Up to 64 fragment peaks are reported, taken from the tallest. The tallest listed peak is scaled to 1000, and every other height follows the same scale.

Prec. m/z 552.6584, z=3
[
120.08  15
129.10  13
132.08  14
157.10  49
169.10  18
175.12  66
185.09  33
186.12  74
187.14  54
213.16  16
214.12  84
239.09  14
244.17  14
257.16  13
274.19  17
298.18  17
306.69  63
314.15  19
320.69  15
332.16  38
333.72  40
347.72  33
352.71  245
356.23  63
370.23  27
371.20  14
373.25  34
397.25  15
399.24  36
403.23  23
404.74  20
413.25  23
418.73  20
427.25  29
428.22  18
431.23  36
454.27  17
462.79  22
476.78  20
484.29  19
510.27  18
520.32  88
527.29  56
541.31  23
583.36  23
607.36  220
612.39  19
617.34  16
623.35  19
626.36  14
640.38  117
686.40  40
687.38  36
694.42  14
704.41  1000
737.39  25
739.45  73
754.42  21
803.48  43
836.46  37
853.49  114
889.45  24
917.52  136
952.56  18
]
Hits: {"VGK[GG]QIVNVPSFVVR": "99%"}
Molecular formula: C75H126N22O20; Precursor error: +0.9 ppm; Bond coverage: 12 of 13; From protein: 40s ribosomal protein s9 (A0A0F7SN08); Residues: 136-149; Protein's organism: Phaffia rhodozyma; Precursor neutral mass: 1654.953 Da; Residues the ladder does not order: V1-G2
Peak assignments:
[
120.08  15 imm(F)
129.10  13 a2
132.08  14 none
157.10  49 b2
169.10  18 none
175.12  66 y1
185.09  33 internal PS
186.12  74 internal VN-CO
187.14  54 none
213.16  16 internal IV
214.12  84 internal VN
239.09  14 none
244.17  14 none
257.16  13 y2-NH3
274.19  17 y2
298.18  17 none
306.69  63 none
314.15  19 internal PSF-H2O
320.69  15 b5 2+
332.16  38 internal PSF
333.72  40 none
347.72  33 none
352.71  245 y6 2+
356.23  63 y3-NH3
370.23  27 b6 2+
371.20  14 internal K[GG]Q
373.25  34 y3
397.25  15 none
399.24  36 b3
403.23  23 none
404.74  20 none
413.25  23 none
418.73  20 b7-NH3 2+
427.25  29 b7 2+
428.22  18 internal GK[GG]Q
431.23  36 internal VPSF
454.27  17 none
462.79  22 none
476.78  20 b8 2+
484.29  19 internal K[GG]QI
510.27  18 b4-NH3
520.32  88 y4
527.29  56 b4
541.31  23 internal GK[GG]QI
583.36  23 internal K[GG]QIV
607.36  220 y5
612.39  19 none
617.34  16 none
623.35  19 b5-NH3
626.36  14 none
640.38  117 b5
686.40  40 y6-H2O
687.38  36 y6-NH3
694.42  14 none
704.41  1000 y6
737.39  25 none
739.45  73 b6
754.42  21 none
803.48  43 y7
836.46  37 b7-NH3
853.49  114 b7
889.45  24 none
917.52  136 y8
952.56  18 b8
]

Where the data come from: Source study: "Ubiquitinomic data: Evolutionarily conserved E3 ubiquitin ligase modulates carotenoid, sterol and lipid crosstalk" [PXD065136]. Sample: Phaffia rhodozyma. Recorded for this sample: strain: CBS 6938; genotype: wild type; material: cells; time: 12 h culture; extract: K-ε-GG ubiquitin remnant peptide enrichment. Protease used: trypsin. Precursors were fragmented using HCD; instrument: Q Exactive HF-X.